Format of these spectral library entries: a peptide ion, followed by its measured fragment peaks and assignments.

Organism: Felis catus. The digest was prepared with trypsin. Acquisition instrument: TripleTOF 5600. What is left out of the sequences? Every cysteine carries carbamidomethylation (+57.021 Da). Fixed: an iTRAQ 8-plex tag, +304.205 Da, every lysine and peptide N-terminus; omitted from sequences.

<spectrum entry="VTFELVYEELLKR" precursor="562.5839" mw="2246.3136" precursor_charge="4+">
<peakList>
  <ion moz="136.076" intensity="68.16" ion="Imm-Y"/>
  <ion moz="141.094" intensity="10.31"/>
  <ion moz="143.099" intensity="20.70"/>
  <ion moz="145.099" intensity="20.84"/>
  <ion moz="145.112" intensity="10.31"/>
  <ion moz="147.108" intensity="10.19"/>
  <ion moz="175.118" intensity="28.47" ion="y1"/>
  <ion moz="185.166" intensity="19.02" ion="int LV-CO"/>
  <ion moz="201.183" intensity="43.36"/>
  <ion moz="203.184" intensity="14.54"/>
  <ion moz="205.198" intensity="11.07"/>
  <ion moz="213.159" intensity="13.83" ion="int LV"/>
  <ion moz="215.138" intensity="13.76"/>
  <ion moz="219.191" intensity="15.45"/>
  <ion moz="221.128" intensity="28.39" ion="int TF-CO"/>
  <ion moz="235.145" intensity="21.33"/>
  <ion moz="243.137" intensity="15.88"/>
  <ion moz="249.122" intensity="25.83" ion="int TF"/>
  <ion moz="265.116" intensity="20.72"/>
  <ion moz="277.117" intensity="24.84" ion="int FE"/>
  <ion moz="293.114" intensity="27.81" ion="int YE"/>
  <ion moz="304.225" intensity="9.64"/>
  <ion moz="305.207" intensity="10.31"/>
  <ion moz="305.213" intensity="33.28" ion="cleaved tag"/>
  <ion moz="372.181" intensity="11.19"/>
  <ion moz="376.290" intensity="13.84" ion="a1"/>
  <ion moz="404.278" intensity="100.00" ion="b1"/>
  <ion moz="422.147" intensity="17.26"/>
  <ion moz="422.170" intensity="13.06"/>
  <ion moz="461.298" intensity="26.78"/>
  <ion moz="487.314" intensity="68.75" ion="b2-H2O"/>
  <ion moz="505.306" intensity="13.82"/>
  <ion moz="505.332" intensity="43.31" ion="b2"/>
  <ion moz="535.241" intensity="9.63" ion="int YEEL"/>
  <ion moz="546.340" intensity="20.02" ion="y6++"/>
  <ion moz="590.401" intensity="9.63" ion="y2-NH3"/>
  <ion moz="607.416" intensity="9.81" ion="y2"/>
  <ion moz="624.404" intensity="22.84" ion="a3"/>
  <ion moz="627.853" intensity="13.21"/>
  <ion moz="627.883" intensity="33.15" ion="y7++"/>
  <ion moz="634.382" intensity="15.15" ion="b3-H2O"/>
  <ion moz="652.382" intensity="31.42"/>
  <ion moz="652.408" intensity="22.14" ion="b3"/>
  <ion moz="720.510" intensity="11.69" ion="y3"/>
  <ion moz="753.440" intensity="13.77" ion="a4"/>
  <ion moz="781.412" intensity="22.22"/>
  <ion moz="781.442" intensity="67.29" ion="b4"/>
  <ion moz="782.458" intensity="10.31"/>
  <ion moz="833.558" intensity="9.83"/>
  <ion moz="833.583" intensity="9.64" ion="y4"/>
  <ion moz="894.541" intensity="30.71" ion="b5"/>
  <ion moz="950.532" intensity="18.64"/>
  <ion moz="962.608" intensity="12.38"/>
  <ion moz="962.630" intensity="10.50" ion="y5"/>
  <ion moz="962.636" intensity="10.31"/>
  <ion moz="1049.580" intensity="15.14"/>
  <ion moz="1049.630" intensity="10.31"/>
  <ion moz="1090.620" intensity="12.39"/>
  <ion moz="1094.612" intensity="10.33"/>
  <ion moz="1111.644" intensity="11.69"/>
  <ion moz="1254.736" intensity="18.75" ion="y7"/>
  <ion moz="1255.730" intensity="20.02" ion="y7 iso1"/>
  <ion moz="1353.806" intensity="19.32" ion="y8"/>
  <ion moz="1466.889" intensity="10.33" ion="y9"/>
</peakList>
</spectrum>
Confidence: 99%